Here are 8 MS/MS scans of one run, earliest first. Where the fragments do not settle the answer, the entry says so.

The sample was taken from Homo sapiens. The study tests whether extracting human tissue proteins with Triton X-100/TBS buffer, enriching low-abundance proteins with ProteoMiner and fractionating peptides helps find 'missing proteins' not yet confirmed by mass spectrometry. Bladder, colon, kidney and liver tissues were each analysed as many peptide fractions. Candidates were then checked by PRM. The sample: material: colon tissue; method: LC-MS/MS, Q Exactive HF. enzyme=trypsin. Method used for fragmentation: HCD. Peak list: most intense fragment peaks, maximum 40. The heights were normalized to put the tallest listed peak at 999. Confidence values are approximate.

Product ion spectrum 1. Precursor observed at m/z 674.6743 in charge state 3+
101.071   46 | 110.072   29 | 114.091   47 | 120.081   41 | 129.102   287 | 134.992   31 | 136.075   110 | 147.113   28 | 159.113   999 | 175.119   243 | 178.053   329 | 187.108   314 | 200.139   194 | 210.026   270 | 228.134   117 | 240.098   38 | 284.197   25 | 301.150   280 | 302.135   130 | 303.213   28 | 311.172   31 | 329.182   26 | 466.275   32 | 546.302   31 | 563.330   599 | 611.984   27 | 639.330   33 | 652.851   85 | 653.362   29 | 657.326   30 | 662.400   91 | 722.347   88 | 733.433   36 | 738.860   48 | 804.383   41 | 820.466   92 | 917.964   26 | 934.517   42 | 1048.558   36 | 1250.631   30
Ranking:
1. SVNLTEQNSNNSAVPYKR isolated at M+1 (90%)
PTMs: none | Monoisotopic mass: 2019.9974 Da | Source protein: Supervillin (SVIL, O95425) | Protein positions: 1425-1442 | Observed mass: 2021.001 Da (M+1 peak)
Ion assignments: {"a2": 159.113, "y4": 563.330, "b2": 187.108, "b3": 301.150, "y1": 175.119, "internal NL-CO": 200.139, "internal NL": 228.134, "immonium Y": 136.075, "y7": 820.466, "y5": 662.400, "immonium Q": 101.071, "y8": 934.517, "y14++": 804.383, "y6": 733.433, "y9": 1048.558, "y3": 466.275, "internal NLT-H2O": 311.172, "y4-NH3": 546.302, "y2": 303.213, "y16++": 917.964, "internal NLT": 329.182}

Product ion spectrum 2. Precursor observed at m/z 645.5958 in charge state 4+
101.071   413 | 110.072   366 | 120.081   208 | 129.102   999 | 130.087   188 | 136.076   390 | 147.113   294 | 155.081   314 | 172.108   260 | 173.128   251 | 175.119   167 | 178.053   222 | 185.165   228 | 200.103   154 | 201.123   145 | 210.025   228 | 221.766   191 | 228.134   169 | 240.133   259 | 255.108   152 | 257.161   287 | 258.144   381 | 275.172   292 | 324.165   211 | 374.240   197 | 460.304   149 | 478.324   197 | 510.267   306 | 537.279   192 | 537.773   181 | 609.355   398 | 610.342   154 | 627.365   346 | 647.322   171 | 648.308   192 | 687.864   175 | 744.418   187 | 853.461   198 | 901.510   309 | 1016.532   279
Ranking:
1. QASIQHIQNAIDTEKSQQALVQK isolated at M+1 (90%)
PTMs: none | Monoisotopic mass: 2577.3511 Da | Source protein: ATP synthase peripheral stalk subunit b, mitochondrial (ATP5PB, P24539) | Protein positions: 140-162 | Observed mass: 2578.354 Da (M+1 peak)
Ion assignments: {"y1-H2O": 129.102, "a1": 101.071, "y2-NH3": 258.144, "immonium H": 110.072, "y8": 901.510, "b5-H2O": 510.267, "y1": 147.113, "y2": 275.172, "y2-H2O": 257.161, "a2": 172.108, "internal SI-CO": 173.128, "b6-H2O++": 324.165, "y3": 374.240, "b10-H2O++": 537.279, "b6-NH3": 648.308, "y1-NH3": 130.087, "b10-NH3++": 537.773, "y12++": 687.864, "b6-H2O": 647.322, "internal VQ": 228.134, "b2": 200.103, "internal SI": 201.123}

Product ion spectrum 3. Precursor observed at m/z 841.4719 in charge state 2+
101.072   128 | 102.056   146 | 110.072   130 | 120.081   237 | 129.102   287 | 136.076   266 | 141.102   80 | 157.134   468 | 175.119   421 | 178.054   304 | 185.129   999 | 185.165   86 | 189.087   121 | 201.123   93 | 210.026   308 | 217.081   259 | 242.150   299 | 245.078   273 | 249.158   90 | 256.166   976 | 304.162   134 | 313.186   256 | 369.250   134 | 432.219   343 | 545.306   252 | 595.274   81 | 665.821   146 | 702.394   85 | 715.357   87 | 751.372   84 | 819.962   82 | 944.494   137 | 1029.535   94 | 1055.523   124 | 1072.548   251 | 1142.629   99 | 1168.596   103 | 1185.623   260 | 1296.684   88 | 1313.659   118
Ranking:
1. ALALQLQNQ[Deamidated]RLQER (70%)
2. ALALQLQNQR[Deamidated]LQER (10%)
3. ALALQLQNQRLQ[Deamidated]ER (10%)
4. ALALQLQN[Deamidated]QRLQER (5%)
The peaks do not settle the modification site.
Source protein: Sentrin-specific protease 1 (SENP1, Q9P0U3) | Protein positions: 365-378 | Observed mass: 1680.929 Da
Ion assignments (first sequence): {"b2": 185.129, "b3": 256.166, "a2": 157.134, "y1": 175.119, "y3": 432.219, "internal LQ": 242.150, "y9": 1185.623, "internal ALQ": 313.186, "y4": 545.306, "y8": 1072.548, "immonium E": 102.056, "y7": 944.494, "b4": 369.250, "y2": 304.162, "immonium Q": 101.072, "y8-NH3": 1055.523}

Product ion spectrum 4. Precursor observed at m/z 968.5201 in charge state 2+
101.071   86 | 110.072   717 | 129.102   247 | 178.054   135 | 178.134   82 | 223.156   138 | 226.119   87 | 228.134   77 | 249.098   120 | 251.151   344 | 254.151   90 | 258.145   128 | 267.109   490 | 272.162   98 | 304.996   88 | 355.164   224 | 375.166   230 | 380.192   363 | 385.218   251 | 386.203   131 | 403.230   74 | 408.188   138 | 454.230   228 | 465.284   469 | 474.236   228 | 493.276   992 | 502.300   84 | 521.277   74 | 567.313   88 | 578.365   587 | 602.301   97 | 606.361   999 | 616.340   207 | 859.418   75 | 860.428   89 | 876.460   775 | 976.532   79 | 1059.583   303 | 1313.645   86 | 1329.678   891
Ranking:
1. LLEHLPQEVPYNVQQK isolated at M+1 (90%)
PTMs: none | Monoisotopic mass: 1934.0262 Da | Source protein: GTPase Era, mitochondrial (ERAL1, O75616) | Protein positions: 356-371 | Observed mass: 1935.026 Da (M+1 peak)
Ion assignments: {"b5": 606.361, "b4": 493.276, "y11": 1329.678, "y7": 876.460, "immonium H": 110.072, "a5": 578.365, "internal EH": 267.109, "a4": 465.284, "internal LEH": 380.192, "internal HL": 251.151, "b9": 1059.583, "y3-H2O": 385.218, "y1-H2O": 129.102, "internal PYN": 375.166, "internal PQEV": 454.230, "internal VPYN": 474.236, "internal PQE": 355.164, "y5": 616.340, "internal HL-CO": 223.156, "y3-NH3": 386.203, "y2-NH3": 258.145, "internal EH-H2O": 249.098, "internal PQ": 226.119, "immonium Q": 101.071, "y4": 502.300, "internal VQ": 228.134, "y3": 403.230}

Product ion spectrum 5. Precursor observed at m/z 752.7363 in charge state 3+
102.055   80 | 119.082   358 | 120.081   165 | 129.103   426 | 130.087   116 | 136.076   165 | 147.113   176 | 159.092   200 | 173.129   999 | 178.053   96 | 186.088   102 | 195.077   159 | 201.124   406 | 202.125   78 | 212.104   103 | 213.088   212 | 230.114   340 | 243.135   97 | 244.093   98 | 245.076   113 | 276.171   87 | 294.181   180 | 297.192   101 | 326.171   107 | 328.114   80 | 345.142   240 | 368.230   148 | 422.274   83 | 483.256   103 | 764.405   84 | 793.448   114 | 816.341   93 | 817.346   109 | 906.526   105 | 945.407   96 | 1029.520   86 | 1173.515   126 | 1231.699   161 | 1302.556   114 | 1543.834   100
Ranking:
1. TQDPAKAPNTPDILEIEFKK isolated at M+1 (90%)
PTMs: none | Monoisotopic mass: 2254.1845 Da | Source protein: Argininosuccinate synthase (ASS1, P00966) | Protein positions: 210-229 | Observed mass: 2255.187 Da (M+1 peak)
Ion assignments: {"y1-H2O": 129.103, "b2": 230.114, "b3": 345.142, "b2-NH3": 213.088, "y1": 147.113, "immonium F": 120.081, "y10": 1231.699, "internal PAKA": 368.230, "y1-NH3": 130.087, "y6": 793.448, "internal PDI": 326.171, "y7": 906.526, "b2-H2O": 212.104, "internal PAK": 297.192, "y13": 1543.834, "y3": 422.274, "b3-NH3": 328.114, "immonium E": 102.055}

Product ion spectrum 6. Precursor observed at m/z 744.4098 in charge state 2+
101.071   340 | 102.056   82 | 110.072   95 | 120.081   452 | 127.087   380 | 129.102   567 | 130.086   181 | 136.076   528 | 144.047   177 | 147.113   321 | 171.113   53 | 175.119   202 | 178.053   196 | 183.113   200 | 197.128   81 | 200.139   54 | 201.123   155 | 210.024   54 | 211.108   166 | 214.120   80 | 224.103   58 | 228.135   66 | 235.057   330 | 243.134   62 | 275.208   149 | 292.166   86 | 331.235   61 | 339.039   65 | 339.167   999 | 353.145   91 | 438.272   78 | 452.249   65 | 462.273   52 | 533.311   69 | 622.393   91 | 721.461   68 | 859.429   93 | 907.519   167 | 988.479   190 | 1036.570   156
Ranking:
1. [Gln->pyro-Glu]-QVQLEDAVALYKK (99%)
PTMs: cyclisation to pyroglutamate on the N-terminus | Monoisotopic mass: 1486.8031 Da | Mass error: +1.3 ppm | Source protein: Ras-related protein Rab-20 (RAB20, Q9NX57) | Protein positions: 148-160 | Observed mass: 1486.805 Da
Ion assignments: {"b3": 339.167, "y1-H2O": 129.102, "immonium Y": 136.076, "immonium Q": 101.071, "y1": 147.113, "a2": 183.113, "y1-NH3": 130.086, "y8": 907.519, "b2": 211.108, "y9": 1036.570, "y2": 275.208, "y5": 622.393, "internal YK": 292.166, "immonium E": 102.056, "y3": 438.272, "y6": 721.461, "internal VQ": 228.135, "b4": 452.249, "internal LE": 243.134, "internal VQ-CO": 200.139, "internal AV": 171.113}

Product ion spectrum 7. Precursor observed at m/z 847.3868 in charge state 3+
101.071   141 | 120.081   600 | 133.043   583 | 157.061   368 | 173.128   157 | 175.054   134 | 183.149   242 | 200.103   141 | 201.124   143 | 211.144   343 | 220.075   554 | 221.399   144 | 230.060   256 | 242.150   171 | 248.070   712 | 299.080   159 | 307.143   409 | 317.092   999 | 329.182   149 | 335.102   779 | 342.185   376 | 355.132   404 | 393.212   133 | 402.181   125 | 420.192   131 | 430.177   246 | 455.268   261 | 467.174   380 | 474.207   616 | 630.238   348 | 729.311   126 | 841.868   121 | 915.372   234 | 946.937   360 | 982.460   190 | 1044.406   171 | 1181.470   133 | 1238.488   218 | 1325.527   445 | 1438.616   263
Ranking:
1. C[Carbamidomethyl]SSLQAPIMLLSGHEGEVYC[Carbamidomethyl]C[Carbamidomethyl]K isolated at M+1 (90%)
PTMs: carbamidomethylation on C1, carbamidomethylation on C20 and carbamidomethylation on C21 | Monoisotopic mass: 2538.1375 Da | Source protein: U5 small nuclear ribonucleoprotein 40 kDa protein (SNRNP40, Q96DI7) | Protein positions: 52-73 | Observed mass: 2539.139 Da (M+1 peak)
Ion assignments: {"b3-H2O": 317.092, "b3": 335.102, "b2": 248.070, "a1": 133.043, "a2": 220.075, "y11": 1325.527, "y2": 307.143, "y3": 467.174, "internal PIM": 342.185, "y16++": 946.937, "y4": 630.238, "internal PI": 211.144, "y12": 1438.616, "internal PIML": 455.268, "b2-H2O": 230.060, "b4-H2O": 430.177, "internal PI-CO": 183.149, "y7": 915.372, "y10": 1238.488, "y17++": 982.460, "internal LQ": 242.150, "y8": 1044.406, "internal SL-CO": 173.128, "internal SLQ": 329.182, "internal SL": 201.124, "immonium Q": 101.071, "internal QA": 200.103, "y9": 1181.470, "y5": 729.311, "y14++": 841.868}

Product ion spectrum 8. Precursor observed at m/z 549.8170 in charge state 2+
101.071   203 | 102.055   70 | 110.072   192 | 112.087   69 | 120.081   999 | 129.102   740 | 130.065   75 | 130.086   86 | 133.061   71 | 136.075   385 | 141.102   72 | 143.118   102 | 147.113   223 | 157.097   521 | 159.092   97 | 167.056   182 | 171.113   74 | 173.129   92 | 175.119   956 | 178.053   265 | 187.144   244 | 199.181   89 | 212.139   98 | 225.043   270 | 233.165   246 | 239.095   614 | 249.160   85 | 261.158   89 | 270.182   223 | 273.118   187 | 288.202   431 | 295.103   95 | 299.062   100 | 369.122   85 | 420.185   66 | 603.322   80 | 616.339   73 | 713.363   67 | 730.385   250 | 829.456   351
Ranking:
1. [Carbamyl]-LIVNVNDLR (99%)
PTMs: carbamylation on the N-terminus | Monoisotopic mass: 1097.6193 Da | Mass error: +0.1 ppm | Source protein: DNA replication licensing factor MCM3 (MCM3, P25205) | Protein positions: 47-55 | Observed mass: 1097.619 Da
Ion assignments: {"y1": 175.119, "a1": 129.102, "b1": 157.097, "y2": 288.202, "y7": 829.456, "y6": 730.385, "b2": 270.182, "y5": 616.339, "immonium R-NH3": 112.087, "y6-NH3": 713.363}